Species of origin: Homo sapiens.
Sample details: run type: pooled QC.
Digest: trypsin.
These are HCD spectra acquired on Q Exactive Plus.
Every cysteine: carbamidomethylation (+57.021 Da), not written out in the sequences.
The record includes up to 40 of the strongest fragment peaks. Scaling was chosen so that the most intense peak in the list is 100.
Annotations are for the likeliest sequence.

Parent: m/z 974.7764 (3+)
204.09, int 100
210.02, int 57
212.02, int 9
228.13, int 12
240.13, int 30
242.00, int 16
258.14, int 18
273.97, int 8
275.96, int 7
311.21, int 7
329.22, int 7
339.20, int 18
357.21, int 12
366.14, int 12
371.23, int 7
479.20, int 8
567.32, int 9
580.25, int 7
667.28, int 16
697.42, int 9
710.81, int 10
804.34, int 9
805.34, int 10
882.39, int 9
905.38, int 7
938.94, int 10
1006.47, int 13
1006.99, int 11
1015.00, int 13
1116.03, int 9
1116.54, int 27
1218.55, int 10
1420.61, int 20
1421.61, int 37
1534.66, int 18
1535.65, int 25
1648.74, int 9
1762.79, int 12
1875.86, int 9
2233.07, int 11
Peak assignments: none made
Call: no peptide assigned
Observed mass: 2921.307 Da